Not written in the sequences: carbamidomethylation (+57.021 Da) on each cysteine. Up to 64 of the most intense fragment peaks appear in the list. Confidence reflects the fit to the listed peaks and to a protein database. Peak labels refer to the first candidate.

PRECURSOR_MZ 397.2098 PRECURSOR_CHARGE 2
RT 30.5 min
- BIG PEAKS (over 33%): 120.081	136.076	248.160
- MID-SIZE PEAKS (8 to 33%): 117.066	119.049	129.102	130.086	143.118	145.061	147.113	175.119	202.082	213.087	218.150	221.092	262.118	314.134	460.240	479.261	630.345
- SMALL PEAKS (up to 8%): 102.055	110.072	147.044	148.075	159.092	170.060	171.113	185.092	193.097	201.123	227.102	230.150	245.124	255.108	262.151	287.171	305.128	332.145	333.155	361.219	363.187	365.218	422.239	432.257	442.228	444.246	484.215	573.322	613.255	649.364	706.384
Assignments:
147.11	y1 +K
248.16	y2 +T
363.19	y3 +D
460.24	y4 +P
573.32	y5 +L
630.35	y6 +G
221.09	b2 +YG
129.10	y1-H2O
130.09	y1-NH3
230.15	y2-H2O
442.23	y4-H2O
193.10	a2
143.12	internal-GL-CO
171.11	internal-GL
185.09	internal-PD-CO
213.09	internal-PD
314.13	internal-PDT
136.08	imm. Y
Hits:
1) YGLPDTK, 0.99
Mods: none | Molecular formula: C36H56N8O12 | Precursor mass error: +4.1 ppm | Backbone bonds with an ion: 6 of 6 | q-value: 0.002 | Protein match: Nitrate/nitrite binding protein NrtA (nrtA, P38043) | Protein's organism: Synechococcus elongatus | Precursor neutral mass: 792.405 Da

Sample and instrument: The sample was taken from Synechococcus elongatus PCC 7942 = FACHB-805. Sample details: strain: PCC 7942; material: isolated thylakoid membranes; genotype: wild type; medium: BG11; treatment: growth light (40 µmol photons m-2 s-1); time: 14 days. Digestion enzyme: trypsin. What were the spectra measured on? Q Exactive.